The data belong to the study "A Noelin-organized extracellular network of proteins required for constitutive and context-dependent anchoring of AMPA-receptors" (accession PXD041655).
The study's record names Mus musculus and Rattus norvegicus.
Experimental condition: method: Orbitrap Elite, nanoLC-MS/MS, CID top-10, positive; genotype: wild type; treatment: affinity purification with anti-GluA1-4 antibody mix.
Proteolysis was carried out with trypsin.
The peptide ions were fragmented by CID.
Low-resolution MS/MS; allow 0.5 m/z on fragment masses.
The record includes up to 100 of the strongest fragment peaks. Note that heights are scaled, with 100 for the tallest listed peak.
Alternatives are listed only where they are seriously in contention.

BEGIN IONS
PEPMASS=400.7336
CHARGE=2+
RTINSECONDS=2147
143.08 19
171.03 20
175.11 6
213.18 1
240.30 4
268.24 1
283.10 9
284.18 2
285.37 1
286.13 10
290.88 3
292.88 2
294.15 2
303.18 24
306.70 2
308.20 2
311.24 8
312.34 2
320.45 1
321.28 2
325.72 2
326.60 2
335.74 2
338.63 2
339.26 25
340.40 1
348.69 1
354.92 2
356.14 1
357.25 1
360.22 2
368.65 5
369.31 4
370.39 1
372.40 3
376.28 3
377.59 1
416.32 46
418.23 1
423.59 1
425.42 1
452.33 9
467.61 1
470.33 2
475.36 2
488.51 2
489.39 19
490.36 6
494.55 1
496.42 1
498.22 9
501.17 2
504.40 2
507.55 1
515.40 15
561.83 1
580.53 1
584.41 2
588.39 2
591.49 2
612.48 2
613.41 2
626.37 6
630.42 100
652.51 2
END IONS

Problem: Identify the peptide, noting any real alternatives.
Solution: GLS[Formyl]VLQR
Confidence in the match: 0.90
Not ruled out: nothing close

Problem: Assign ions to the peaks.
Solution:
| m/z | ion |
|---|---|
| 175.11 | y(1) |
| 303.18 | y(2) |
| 416.32 | y(3) |
| 515.40 | y(4) |
| 630.42 | y(5) |
| 372.40 | y(6)++ |
| 171.03 | b(2) |
| 286.13 | b(3) |
| 498.22 | b(5) |
| 626.37 | b(6) |
| 612.48 | y(5)-H2O |
| 143.08 | a(2) |
| 470.33 | a(5) |

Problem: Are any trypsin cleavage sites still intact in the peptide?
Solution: No.

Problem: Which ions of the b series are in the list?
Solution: b2, b3, b5 and b6.